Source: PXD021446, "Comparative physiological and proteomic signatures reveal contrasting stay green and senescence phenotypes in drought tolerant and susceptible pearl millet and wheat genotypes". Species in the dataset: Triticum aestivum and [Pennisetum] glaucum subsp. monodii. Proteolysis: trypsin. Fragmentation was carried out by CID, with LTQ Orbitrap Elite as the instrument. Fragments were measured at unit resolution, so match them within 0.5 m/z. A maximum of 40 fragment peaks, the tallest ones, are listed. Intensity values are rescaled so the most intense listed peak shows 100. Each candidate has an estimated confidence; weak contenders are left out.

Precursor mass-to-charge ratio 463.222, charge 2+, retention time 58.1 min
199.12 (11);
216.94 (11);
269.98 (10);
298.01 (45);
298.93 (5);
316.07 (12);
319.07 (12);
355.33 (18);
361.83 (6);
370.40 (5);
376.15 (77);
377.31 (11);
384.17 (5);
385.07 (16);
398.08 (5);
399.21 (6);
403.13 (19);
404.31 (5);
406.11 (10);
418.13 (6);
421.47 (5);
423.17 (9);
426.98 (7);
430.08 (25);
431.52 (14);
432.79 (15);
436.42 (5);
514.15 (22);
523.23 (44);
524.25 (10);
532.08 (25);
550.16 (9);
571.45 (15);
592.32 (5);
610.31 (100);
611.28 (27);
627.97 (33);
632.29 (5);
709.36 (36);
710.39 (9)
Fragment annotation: 319.07: y3, 376.15: y4, 523.23: y5, 610.31: y6, 709.36: y7, 355.33: y7 2+, 216.94: b2, 316.07: b3, 403.13: b4, 550.16: b5, 592.32: y6-H2O, 199.12: b2-H2O, 298.01: b3-H2O, 385.07: b4-H2O, 377.31: y4 isotope, 404.31: b4 isotope, 524.25: y5 isotope, 611.28: y6 isotope, 710.39: y7 isotope
Likeliest peptide: DTVSFGSGR
Reliability: almost certain
PTMs: none; Chemical formula: C38H60N12O15; Calculated mass: 924.4301 Da; Explained intensity: 67%; Backbone bonds with an ion: 5 of 8; Neutral mass: 924.429 Da; Residues whose order the peaks leave open: D1-T2, S7-R9